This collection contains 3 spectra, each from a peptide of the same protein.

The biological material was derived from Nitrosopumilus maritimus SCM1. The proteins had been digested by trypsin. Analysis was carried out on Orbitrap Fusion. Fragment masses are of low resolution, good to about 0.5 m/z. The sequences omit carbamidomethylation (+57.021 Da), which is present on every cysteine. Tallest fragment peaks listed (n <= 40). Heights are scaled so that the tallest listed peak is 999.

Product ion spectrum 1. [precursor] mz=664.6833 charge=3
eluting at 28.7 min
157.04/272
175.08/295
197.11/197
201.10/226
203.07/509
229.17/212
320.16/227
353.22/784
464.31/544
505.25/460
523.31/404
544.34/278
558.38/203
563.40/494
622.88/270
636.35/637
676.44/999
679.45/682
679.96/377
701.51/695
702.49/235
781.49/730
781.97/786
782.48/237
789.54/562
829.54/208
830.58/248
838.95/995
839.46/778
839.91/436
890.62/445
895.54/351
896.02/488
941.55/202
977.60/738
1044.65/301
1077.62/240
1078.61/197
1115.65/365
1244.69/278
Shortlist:
  SDLDGFIEASQKPVTGTVK, secure, 99%
Ions assigned: 505.25 y5; 701.51 y7; 829.54 y8; 320.16 y9+++; 1044.65 y10; 1115.65 y11; 558.38 y11++; 1244.69 y12; 622.88 y12++; 679.45 y13++; 781.49 y15++; 838.95 y16++; 895.54 y17++; 203.07 b2; 229.17 y2-NH3; 175.08 a2; 702.49 y7 M+1

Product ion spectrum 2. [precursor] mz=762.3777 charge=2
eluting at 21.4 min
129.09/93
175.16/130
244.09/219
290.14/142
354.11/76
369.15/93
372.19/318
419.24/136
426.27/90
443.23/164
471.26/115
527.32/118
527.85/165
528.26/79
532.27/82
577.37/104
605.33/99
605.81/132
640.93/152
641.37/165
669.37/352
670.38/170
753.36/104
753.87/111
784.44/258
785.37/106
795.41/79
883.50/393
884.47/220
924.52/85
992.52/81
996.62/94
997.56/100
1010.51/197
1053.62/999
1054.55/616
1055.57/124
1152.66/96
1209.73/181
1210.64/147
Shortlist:
  AGDAGVGIVDHIEDR, secure, 99%
Ions assigned: 175.16 y1; 290.14 y2; 419.24 y3; 532.27 y4; 669.37 y5; 784.44 y6; 883.50 y7; 996.62 y8; 1053.62 y9; 527.32 y9++; 1152.66 y10; 1209.73 y11; 605.81 y11++; 640.93 y12++; 129.09 b2; 244.09 b3; 372.19 b5; 471.26 b6; 528.26 b7; 641.37 b8; 992.52 b11; 354.11 b5-H2O; 443.23 a6; 753.36 parent-H2O++; 670.38 y5 M+1; 785.37 y6 M+1; 884.47 y7 M+1; 1054.55 y9 M+1; 1210.64 y11 M+1

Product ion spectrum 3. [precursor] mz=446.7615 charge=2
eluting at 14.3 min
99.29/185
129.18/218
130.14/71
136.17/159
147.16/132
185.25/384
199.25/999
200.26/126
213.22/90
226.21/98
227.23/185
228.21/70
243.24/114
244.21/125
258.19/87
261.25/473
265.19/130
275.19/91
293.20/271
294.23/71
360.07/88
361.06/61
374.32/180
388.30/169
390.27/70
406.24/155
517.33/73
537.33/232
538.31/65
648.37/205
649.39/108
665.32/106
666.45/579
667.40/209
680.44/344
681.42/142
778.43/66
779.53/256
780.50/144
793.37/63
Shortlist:
  LIEYINK, secure, 99%
Ions assigned: 147.16 y1; 261.25 y2; 374.32 y3; 537.33 y4; 666.45 y5; 779.53 y6; 390.27 y6++; 227.23 b2; 129.18 y1-H2O; 243.24 y2-H2O; 244.21 y2-NH3; 648.37 y5-H2O; 199.25 a2; 136.17 imm Y; 538.31 y4 M+1; 667.40 y5 M+1; 780.50 y6 M+1

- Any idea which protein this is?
  Argininosuccinate synthase (argG, A9A1K3).

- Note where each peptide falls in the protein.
  LIEYINK (236-242), AGDAGVGIVDHIEDR (244-258), SDLDGFIEASQKPVTGTVK (318-336).

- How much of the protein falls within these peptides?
  The covered part amounts to 41 of 399 residues (10%).